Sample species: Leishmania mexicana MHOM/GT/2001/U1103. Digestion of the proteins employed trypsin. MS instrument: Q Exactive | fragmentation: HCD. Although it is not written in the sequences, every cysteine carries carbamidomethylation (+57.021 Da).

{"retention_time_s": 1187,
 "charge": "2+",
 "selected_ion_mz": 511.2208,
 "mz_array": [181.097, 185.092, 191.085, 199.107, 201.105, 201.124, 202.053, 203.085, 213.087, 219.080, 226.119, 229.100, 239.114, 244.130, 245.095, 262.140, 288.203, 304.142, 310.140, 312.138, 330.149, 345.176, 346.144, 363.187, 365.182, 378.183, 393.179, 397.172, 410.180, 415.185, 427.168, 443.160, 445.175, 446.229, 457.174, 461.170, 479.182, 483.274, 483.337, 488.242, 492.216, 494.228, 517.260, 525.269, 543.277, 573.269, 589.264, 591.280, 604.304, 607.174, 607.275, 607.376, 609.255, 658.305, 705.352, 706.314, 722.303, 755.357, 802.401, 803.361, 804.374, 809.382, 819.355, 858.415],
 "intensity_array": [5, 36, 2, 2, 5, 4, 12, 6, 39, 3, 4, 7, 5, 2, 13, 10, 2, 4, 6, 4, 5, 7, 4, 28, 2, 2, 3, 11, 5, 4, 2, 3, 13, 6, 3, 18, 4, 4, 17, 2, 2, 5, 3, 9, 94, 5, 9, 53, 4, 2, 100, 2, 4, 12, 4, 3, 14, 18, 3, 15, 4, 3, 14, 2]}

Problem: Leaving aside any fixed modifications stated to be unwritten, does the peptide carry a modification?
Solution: Yes, it has oxidation on M6.

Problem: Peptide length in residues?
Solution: Length: 9 residues.

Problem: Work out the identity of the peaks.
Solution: y5 607.275, y5-CH4SO 543.277, y3 363.187, y7-CH4SO 755.357, int. DPM(ox)T 461.170, y6 722.303, y7 819.355, y6-CH4SO 658.305, y2 262.140, y5-H2O 589.264, y3-H2O 345.176, b2 203.085, int. PDP 310.140, y7++ 410.180, int. PM(ox)T 346.144, y5++ 304.142, int. PDPM(ox) 457.174, y2-H2O 244.130, y7-CH4SO++ 378.183, y4-H2O 492.216

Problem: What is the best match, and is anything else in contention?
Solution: {"AMPDPM(ox)TDK": "95%"}

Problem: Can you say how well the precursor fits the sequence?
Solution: The m/z should be 511.2201 in theory, so the error is +1.4 ppm.

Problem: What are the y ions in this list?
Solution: y2, y3, y5, y6 and y7.

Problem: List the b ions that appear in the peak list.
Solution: b2.

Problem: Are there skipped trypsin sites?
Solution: Count: 0.